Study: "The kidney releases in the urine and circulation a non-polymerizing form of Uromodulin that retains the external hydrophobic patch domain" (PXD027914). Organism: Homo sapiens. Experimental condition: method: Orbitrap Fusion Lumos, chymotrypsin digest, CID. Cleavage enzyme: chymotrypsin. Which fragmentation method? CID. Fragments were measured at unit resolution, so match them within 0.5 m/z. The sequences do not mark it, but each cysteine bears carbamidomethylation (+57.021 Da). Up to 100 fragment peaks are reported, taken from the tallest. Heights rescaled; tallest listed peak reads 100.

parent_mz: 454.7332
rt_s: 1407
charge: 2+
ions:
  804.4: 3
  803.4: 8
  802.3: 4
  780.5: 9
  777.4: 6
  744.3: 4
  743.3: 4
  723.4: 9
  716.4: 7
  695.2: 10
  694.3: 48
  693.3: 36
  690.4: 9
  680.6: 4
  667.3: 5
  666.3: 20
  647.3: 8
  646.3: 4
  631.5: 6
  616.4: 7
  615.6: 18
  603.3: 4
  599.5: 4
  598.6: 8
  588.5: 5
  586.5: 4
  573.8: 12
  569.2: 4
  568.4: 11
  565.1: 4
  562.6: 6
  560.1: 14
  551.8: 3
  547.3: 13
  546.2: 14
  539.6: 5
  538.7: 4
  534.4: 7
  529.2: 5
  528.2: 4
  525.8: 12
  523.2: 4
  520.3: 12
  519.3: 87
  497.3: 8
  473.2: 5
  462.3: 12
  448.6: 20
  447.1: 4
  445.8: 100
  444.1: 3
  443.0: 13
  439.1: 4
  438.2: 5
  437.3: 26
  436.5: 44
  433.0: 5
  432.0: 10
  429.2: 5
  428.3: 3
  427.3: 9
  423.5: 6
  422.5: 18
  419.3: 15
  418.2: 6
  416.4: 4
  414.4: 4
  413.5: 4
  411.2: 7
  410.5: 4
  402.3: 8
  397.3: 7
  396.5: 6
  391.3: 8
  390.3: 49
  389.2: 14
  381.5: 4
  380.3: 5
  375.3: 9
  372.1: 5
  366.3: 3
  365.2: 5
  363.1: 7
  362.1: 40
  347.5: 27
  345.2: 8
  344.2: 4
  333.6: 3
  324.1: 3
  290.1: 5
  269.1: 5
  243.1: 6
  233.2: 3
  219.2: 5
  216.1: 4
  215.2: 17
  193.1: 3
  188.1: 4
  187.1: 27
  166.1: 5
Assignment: GAGGFGSRSL
Certainty: 0.40
Alternative assignments: AGGGFGSRSL, probability 0.15; none of these, probability 0.45
Neutral mass: 907.452 Da
Peak labels, assuming the first: a4 at 215.2, y2 at 219.2, b4 at 243.1, y7^2 at 362.1, y3 at 375.3, b5 at 390.3, b5 isotope at 391.3, b6-18 at 429.2, p-18^2 at 445.8, b6 at 447.1, y4 at 462.3, y5 at 519.3, y5 isotope at 520.3, y6 at 666.3, y6 isotope at 667.3, b8 at 690.4, y7 at 723.4, b9 at 777.4, y8 at 780.5